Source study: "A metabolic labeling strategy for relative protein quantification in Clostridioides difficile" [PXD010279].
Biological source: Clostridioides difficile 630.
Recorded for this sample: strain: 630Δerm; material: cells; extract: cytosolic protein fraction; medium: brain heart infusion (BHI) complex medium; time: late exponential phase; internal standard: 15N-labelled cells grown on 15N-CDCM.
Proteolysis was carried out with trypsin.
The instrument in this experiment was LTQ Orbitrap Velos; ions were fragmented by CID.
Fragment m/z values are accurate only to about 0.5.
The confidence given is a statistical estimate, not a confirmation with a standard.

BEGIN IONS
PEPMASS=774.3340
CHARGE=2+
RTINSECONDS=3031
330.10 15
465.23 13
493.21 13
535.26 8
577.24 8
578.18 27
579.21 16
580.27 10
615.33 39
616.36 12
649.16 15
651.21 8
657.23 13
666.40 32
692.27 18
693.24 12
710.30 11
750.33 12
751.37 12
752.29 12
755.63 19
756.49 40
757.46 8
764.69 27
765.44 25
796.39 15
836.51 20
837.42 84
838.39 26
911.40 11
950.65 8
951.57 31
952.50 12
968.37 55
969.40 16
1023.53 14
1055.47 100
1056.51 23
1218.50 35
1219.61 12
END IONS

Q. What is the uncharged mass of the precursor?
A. 1546.653 Da, i.e. (m/z − 1.00728) × 2.

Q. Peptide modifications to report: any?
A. No.

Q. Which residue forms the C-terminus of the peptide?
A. Lysine, written K.

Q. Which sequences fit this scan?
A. TDLYSGDFNQMEK (0.99)

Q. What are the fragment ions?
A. 330.10: b3 | 465.23: a4 | 493.21: b4 | 535.26: y4 | 580.27: b5 | 649.16: y5 | 666.40: y11 2+ | 752.29: b7 | 765.44: p-H2O 2+ | 796.39: y6 | 911.40: y7 | 968.37: y8 | 969.40: y8 isotope | 1055.47: y9 | 1056.51: y9 isotope | 1218.50: y10 | 1219.61: y10 isotope

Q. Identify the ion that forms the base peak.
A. The identity of the m/z 1055.47 peak is y9: the last 9 residues (SGDFNQMEK), charge 1+.